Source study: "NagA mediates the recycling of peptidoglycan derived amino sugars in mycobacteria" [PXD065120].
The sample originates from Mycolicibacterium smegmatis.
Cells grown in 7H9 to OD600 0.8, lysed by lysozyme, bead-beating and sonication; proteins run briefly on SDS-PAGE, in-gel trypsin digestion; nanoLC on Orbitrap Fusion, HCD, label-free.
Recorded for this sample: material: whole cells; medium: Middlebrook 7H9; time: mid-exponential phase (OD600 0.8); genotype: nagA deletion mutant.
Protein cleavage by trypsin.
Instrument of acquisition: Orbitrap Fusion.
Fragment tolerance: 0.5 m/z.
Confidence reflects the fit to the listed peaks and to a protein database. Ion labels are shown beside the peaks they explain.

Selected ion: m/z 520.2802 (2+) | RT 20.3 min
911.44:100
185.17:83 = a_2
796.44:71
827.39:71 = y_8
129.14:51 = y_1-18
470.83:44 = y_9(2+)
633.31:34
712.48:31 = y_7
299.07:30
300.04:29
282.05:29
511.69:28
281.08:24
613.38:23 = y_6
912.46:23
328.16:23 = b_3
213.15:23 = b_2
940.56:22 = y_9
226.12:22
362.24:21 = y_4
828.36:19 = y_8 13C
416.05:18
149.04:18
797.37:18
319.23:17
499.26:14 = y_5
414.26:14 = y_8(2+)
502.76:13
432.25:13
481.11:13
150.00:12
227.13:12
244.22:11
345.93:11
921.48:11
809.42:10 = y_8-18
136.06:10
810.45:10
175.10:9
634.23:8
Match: VLDVNHGGTK
Certainty: 0.99
PTMs: none; Molecular formula: C44H74N14O15; Cleavages seen: 6 of 9; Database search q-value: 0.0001; Protein: Catalase-peroxidase 1 (katG1, A0R609); Location: 631-640